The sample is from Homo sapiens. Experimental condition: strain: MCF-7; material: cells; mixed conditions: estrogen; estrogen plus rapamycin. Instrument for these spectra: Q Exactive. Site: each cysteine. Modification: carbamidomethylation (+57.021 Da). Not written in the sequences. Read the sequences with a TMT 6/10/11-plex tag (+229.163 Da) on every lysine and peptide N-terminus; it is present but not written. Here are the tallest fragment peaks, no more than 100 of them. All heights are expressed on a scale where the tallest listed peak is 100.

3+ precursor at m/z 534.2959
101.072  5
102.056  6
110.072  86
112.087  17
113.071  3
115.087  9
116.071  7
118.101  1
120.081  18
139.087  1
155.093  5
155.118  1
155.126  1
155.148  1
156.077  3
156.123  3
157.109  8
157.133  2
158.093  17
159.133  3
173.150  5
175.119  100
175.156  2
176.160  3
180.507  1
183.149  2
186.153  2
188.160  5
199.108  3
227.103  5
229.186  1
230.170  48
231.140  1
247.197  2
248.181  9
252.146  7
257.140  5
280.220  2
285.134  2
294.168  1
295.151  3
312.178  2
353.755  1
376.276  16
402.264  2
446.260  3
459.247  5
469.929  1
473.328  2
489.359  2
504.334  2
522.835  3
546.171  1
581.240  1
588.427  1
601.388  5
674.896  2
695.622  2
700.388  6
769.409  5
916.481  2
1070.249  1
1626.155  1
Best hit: KFS[Phospho]LQFHR, almost certain, 99%
Modified residues: phosphorylation on S3 | Molecular formula: C66[13C]8H116N17[15N]2O18P | Calculated monoisotopic mass: 1599.8692 Da | Explained intensity: 71% | Source protein: Mitogen-activated protein kinase kinase kinase 1 (MAP3K1, Q13233) | Protein positions: 1024-1031 | Measured neutral mass: 1599.866 Da | Order not fixed by the main ion series: K1-S3, L4-Q5
Fragment assignments: 175.119: y1; 110.072: imm H; 230.170: whole tag; 120.081: imm F; 112.087: imm R-NH3; 158.093: y1-NH3; 157.109: y1-H2O; 700.388: y5; 459.247: y3; 769.409: y6-H3PO4; 257.140: internal-FH-CO; 101.072: imm Q; 522.835: b5-H3PO4++; 295.151: y2-NH3; 312.178: y2; 285.134: internal-FH; 916.481: y7-H3PO4; 402.264: b3-H3PO4++; 294.168: y2-H2O